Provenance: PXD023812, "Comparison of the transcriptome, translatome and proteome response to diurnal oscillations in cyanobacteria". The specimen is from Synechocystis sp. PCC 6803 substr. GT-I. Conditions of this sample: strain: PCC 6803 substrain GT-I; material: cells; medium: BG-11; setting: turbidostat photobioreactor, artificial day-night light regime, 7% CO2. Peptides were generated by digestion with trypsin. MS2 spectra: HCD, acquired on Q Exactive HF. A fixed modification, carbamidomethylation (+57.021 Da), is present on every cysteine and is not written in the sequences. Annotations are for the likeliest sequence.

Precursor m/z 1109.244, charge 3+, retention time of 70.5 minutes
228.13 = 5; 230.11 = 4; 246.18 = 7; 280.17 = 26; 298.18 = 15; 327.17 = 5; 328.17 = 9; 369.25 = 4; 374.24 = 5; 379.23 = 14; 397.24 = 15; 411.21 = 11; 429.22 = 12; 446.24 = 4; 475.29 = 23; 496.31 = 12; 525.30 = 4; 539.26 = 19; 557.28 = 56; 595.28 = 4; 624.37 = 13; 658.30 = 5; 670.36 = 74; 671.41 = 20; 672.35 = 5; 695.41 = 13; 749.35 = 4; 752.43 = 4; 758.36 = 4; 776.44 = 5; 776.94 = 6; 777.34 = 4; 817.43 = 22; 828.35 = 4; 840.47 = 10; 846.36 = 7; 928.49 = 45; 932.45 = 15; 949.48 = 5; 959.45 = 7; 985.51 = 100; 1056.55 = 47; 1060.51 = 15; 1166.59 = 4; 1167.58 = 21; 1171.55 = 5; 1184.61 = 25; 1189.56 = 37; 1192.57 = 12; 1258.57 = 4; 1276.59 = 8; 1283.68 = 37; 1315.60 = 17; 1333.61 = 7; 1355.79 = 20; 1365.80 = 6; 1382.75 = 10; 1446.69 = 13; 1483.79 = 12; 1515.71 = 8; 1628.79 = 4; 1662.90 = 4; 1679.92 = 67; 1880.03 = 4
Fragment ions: 228.13 int. VQ, 230.11 int. TQ, 246.18 y2, 280.17 int. SIP-H2O, 298.18 int. SIP, 328.17 b3, 374.24 y3, 397.24 int. SIPV, 411.21 b4-H2O, 429.22 b4, 475.29 y4, 496.31 int. PVTVV, 525.30 int. PVTQV, 539.26 b5-H2O, 557.28 b5, 624.37 int. PVTVVQ, 670.36 b6, 671.41 y6, 817.43 b7, 840.47 y16²⁺, 928.49 y8, 932.45 b8, 985.51 y9, 1056.55 y10, 1060.51 b9, 1166.59 y11-H2O, 1167.58 y11-NH3, 1171.55 b10-H2O, 1184.61 y11, 1189.56 b10, 1258.57 b11-H2O, 1276.59 b11, 1283.68 y12, 1315.60 b12-H2O, 1333.61 b12, 1382.75 y13, 1446.69 b13, 1483.79 y14, 1515.71 b14-H2O, 1628.79 b15-H2O, 1662.90 y16-NH3, 1679.92 y16, 1880.03 y18
First choice: (+26.02)-LGMTQIFDQESGISIPVTVVQAGPCPVTQVK (0.90)
Bond coverage: 23 of 30
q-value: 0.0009
Protein's organism: Synechocystis sp.
Precursor neutral mass: 3324.710 Da
Stretches of unproven order: L1-M3, S14-I15, P16-V17, P24-C25, P26-V27, V30-K31